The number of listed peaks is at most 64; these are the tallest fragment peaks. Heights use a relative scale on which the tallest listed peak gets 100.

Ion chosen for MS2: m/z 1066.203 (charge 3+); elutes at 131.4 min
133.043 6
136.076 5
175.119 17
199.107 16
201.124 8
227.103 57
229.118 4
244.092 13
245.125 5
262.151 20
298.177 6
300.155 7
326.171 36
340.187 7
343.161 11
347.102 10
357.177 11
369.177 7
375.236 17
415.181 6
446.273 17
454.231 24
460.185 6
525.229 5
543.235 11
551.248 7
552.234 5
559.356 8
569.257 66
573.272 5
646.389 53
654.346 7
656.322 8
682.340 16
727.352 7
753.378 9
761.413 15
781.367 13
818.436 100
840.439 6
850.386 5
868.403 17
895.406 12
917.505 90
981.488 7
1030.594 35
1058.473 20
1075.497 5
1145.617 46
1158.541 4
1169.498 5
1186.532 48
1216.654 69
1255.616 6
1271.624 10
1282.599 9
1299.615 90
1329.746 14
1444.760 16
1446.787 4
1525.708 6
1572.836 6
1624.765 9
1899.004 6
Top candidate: DAC[Carbamidomethyl]ILAHNYQLPEVQDIADIVGDSLALSR
How sure: firm, 99%
Alternative assignments: none
Modified residues: carbamidomethylation on C3 | Matched intensity: 92% | Bonds covered: 24 of 28 | Observed mass: 3195.587 Da | Order not fixed by the main ion series: D1-C3, A6-H7, P12-E13
Marked peaks:
imm C(cam): 133.043
imm Y: 136.076
y(1): 175.119
internal PE-CO: 199.107
internal SL: 201.124
internal PE: 227.103
internal EV: 229.118
internal QD: 244.092
y(2)-NH3: 245.125
y(2): 262.151
internal DIA: 300.155
internal PEV: 326.171
internal LPE: 340.187
internal VQD: 343.161
b(3): 347.102
internal EVQ: 357.177
y(3): 375.236
internal DIAD: 415.181
y(4): 446.273
internal PEVQ: 454.231
b(4): 460.185
internal HNYQ: 543.235
y(5): 559.356
internal PEVQD: 569.257
b(5): 573.272
y(6): 646.389
internal PEVQDI: 682.340
y(7): 761.413
b(7): 781.367
y(8): 818.436
b(15)-NH3++: 868.403
b(8): 895.406
y(9): 917.505
y(10): 1030.594
b(9): 1058.473
b(19)-NH3++: 1075.497
y(11): 1145.617
a(10): 1158.541
b(10)-NH3: 1169.498
b(10): 1186.532
y(12): 1216.654
a(11): 1271.624
b(11)-NH3: 1282.599
b(11): 1299.615
y(13): 1329.746
y(14): 1444.760
b(13): 1525.708
y(15): 1572.836
b(14): 1624.765

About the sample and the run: Experimental condition: organism: Clostridium kluyveri-dominated enrichment culture; material: cell pellet; medium: mineral medium. Peptides were generated by digestion with trypsin. Instrument: Q Exactive (fragmentation by HCD).